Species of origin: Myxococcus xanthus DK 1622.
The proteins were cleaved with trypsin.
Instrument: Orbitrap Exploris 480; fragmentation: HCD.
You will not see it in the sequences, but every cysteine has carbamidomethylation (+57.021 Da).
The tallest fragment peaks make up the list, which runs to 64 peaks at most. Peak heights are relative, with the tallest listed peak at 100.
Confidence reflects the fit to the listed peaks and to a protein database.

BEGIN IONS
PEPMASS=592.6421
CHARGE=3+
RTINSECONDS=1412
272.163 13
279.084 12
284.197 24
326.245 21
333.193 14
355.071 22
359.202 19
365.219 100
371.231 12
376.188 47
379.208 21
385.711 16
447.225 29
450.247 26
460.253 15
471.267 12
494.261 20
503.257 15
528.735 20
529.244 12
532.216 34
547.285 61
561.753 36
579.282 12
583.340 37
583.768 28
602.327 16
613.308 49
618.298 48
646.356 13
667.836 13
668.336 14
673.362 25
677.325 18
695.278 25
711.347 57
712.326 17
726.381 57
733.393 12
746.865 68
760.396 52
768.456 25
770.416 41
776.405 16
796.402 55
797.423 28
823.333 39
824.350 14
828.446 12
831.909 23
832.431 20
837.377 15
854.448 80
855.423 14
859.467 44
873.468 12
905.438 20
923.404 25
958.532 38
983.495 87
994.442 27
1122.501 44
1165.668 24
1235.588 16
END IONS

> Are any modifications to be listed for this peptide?
None to report.

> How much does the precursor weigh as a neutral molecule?
It is 1774.904 Da, since (m/z − 1.00728) × 3 gives that value.

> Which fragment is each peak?
b3 284.20
internal ASVL 371.23
y11++ 561.75
y12++ 618.30
y13++ 667.84
y13++ M+1 668.34
y14++ 711.35
y15++ 746.87
y16++ 796.40
y17++ 831.91
y8 923.40
y9 994.44
y11 1122.50
y12 1235.59

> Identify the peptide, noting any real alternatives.
LAVASVLGAASSERDDSK
Est. probability: 0.99
Looks chimeric with: FKELFYTDSVSTPSR [z=3] - y3 359.20, y4 460.25, y5 547.29, y6 646.36